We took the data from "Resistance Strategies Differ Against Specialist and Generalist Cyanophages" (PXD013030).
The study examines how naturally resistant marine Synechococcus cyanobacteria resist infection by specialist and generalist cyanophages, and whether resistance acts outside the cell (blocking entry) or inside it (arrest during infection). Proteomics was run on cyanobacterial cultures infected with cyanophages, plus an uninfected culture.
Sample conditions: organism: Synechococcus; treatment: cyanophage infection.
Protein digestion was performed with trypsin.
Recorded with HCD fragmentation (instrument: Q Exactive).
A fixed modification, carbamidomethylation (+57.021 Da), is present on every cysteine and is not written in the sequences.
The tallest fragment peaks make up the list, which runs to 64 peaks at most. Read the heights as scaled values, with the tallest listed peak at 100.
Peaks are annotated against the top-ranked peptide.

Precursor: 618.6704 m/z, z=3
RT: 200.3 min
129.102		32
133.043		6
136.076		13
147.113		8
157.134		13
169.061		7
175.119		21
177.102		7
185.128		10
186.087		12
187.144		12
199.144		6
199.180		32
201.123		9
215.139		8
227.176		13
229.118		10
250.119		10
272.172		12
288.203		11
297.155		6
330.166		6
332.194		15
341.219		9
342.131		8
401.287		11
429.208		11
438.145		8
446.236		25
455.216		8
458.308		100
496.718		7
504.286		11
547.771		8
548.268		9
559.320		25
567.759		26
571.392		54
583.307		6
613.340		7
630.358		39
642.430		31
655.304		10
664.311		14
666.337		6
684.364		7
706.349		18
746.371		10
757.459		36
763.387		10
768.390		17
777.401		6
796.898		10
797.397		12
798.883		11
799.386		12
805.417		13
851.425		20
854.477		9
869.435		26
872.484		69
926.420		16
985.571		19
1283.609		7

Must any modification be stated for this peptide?
None to report.

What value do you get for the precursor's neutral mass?
The m/z less the proton mass (1.00728), all multiplied by 3, is 1852.989 Da.

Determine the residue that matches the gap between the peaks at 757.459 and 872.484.
Observed difference: 115.025. Matching residue: aspartate (D). Residue mass: 115.027.

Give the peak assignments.
ion	m/z
y1 +R	175.119
y2 +L	288.203
y3 +L	401.287
y4 +G	458.308
y5 +L	571.392
y6 +A	642.430
y7 +D	757.459
y8 +D	872.484
y9 +L	985.571
b2 +GQ	186.087
b6	655.304
b7 +L	768.390
b8 +T	869.435
b12	1283.609
y8-18	854.477
b2-17	169.061
b3-17	297.155
b8-18	851.425
internal AL-28	157.134
internal AL	185.128
internal LT-28	187.144
internal LL-28	199.180
internal DL-28	201.123
internal LT	215.139
internal LL	227.176
internal DL	229.118
internal DLT	330.166
internal PED	342.131
internal PEDL	455.216

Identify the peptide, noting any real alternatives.
1. GQKPEDLTLDDALGLLR, probability 99%

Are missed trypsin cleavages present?
Zero missed sites.

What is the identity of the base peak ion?
At m/z 458.308: y4, corresponding to the last 4 residues (GLLR), charge 1+.

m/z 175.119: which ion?
m/z 175.119 is labelled y1, which refers to the last residue (R), charge 1+.